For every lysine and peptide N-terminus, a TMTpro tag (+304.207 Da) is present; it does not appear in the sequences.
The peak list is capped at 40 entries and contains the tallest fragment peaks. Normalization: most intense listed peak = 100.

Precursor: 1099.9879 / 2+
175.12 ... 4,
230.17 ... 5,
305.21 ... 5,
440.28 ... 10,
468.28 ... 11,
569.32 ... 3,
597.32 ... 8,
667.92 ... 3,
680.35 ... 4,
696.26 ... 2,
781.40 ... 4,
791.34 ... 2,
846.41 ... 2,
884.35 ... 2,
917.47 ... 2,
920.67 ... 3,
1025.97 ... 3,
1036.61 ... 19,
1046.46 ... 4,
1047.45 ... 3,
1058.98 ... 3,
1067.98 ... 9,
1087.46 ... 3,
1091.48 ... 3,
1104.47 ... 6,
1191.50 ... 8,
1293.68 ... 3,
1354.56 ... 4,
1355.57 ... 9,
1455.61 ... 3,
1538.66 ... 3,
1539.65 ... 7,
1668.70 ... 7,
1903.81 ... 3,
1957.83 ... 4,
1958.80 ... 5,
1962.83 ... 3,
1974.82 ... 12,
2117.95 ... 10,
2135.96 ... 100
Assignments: y1 (175.12); intact tag (305.21); a1 (440.28); b1 (468.28); a2 (569.32); b2 (597.32); b3-CH4SO (680.35); b4-CH4SO (781.40); y15 (1047.45); precursor-CH4SO++ (1067.98); y16-NH3 (1087.46); precursor-NH3++ (1091.48); y16 (1104.47); y17 (1191.50); y18 (1354.56); y19 (1455.61)
Plausible peptides:
#1 YEM[Oxidation]TYSGGGGGGGGGGGGGTSR, 0.90
PTMs: oxidation on M3
Chemical formula: C82[13C]7H136N26[15N]2O35S
Calculated mass: 2197.9619 Da
Mass error: -0.3 ppm
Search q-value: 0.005
Protein's organism: Mus musculus

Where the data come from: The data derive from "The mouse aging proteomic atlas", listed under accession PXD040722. The analysed material came from Mus musculus. Sample conditions: strain: C57BL/6J; genotype: wild type; mixed in run: ages 6, 15, 24 and 30 months. Proteins were proteolysed with trypsin. Instrument for these spectra: Orbitrap Fusion Lumos.